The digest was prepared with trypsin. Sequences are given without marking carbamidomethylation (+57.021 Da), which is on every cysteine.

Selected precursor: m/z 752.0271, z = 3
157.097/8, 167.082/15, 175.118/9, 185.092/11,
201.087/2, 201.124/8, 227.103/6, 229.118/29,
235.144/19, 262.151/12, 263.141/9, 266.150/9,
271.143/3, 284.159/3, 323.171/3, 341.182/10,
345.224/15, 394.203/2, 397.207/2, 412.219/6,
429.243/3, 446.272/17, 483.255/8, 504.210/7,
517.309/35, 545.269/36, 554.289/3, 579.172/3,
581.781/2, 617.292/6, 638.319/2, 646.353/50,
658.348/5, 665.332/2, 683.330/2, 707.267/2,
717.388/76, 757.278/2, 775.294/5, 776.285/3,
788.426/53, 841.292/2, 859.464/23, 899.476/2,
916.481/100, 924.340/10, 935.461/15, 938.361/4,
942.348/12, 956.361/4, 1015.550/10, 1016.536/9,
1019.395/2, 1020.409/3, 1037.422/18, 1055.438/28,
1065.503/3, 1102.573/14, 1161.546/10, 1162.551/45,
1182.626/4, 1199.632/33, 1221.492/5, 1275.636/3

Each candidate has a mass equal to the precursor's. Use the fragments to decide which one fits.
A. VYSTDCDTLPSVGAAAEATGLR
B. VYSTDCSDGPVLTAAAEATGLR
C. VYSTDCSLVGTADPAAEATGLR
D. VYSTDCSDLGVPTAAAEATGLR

A, which is VYSTDCDTLPSVGAAAEATGLR. Matched b and y ion counts: 16 for A, 9 for B, 8 for C and 9 for D.

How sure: very strong
Ion assignments: 157.097 internal VG, 167.082 internal PS-H2O, 175.118 y_1, 185.092 internal PS, 201.087 internal AE, 235.144 a_2, 263.141 b_2, 266.150 internal PSV-H2O, 284.159 internal PSV, 341.182 internal PSVG, 345.224 y_3, 412.219 internal PSVGA, 429.243 y_4-NH3, 446.272 y_4, 483.255 internal PSVGAA, 517.309 y_5, 646.353 y_6, 717.388 y_7, 788.426 y_8, 841.292 b_7, 859.464 y_9, 916.481 y_10, 924.340 b_8-H2O, 942.348 b_8, 1015.550 y_11, 1037.422 b_9-H2O, 1055.438 b_9, 1102.573 y_12, 1199.632 y_13, 1221.492 b_11-H2O